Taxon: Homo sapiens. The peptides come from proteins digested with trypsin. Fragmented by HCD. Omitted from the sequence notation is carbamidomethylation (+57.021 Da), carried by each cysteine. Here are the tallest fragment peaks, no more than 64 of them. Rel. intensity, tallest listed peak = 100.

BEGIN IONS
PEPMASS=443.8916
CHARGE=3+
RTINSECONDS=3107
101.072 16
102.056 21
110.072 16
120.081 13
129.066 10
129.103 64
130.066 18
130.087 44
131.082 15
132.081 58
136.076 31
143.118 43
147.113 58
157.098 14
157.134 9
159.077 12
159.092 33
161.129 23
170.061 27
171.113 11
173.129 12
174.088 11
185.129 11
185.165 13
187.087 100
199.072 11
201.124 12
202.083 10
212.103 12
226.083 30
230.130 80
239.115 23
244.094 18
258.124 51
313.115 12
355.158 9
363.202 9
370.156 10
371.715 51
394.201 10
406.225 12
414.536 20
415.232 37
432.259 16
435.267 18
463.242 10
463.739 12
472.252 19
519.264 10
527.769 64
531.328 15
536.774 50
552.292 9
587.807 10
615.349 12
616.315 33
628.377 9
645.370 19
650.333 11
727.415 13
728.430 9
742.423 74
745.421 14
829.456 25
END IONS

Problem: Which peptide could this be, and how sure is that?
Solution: AWENSPNVREK
Confidence: confident
Could also be: none close

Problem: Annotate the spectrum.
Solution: imm. E 102.06, y1-H2O+ 129.10, y1-NH3+ 130.09, y1+ 147.11, imm. W 159.09, int NS-CO 174.09, int NS 202.08, int PN 212.10, int EN-H2O 226.08, a2+ 230.13, int EN 244.09, b2+ 258.12, y6-NH3++ 363.20, y6++ 371.72, y7-H2O++ 406.23, y7++ 415.23, y3+ 432.26, y8-NH3++ 463.74, y8++ 472.25, y9-H2O++ 527.77, y4+ 531.33, y9++ 536.77, y5+ 645.37, y6+ 742.42, y7+ 829.46

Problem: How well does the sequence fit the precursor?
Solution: m/z (calc) = 443.8897; error = +4.2 ppm.

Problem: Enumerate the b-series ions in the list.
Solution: b2.

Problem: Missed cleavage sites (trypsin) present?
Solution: The peptide has 1, after R9.

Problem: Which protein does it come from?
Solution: Protein PRRC2C (PRRC2C, Q9Y520), residues 2256 to 2266.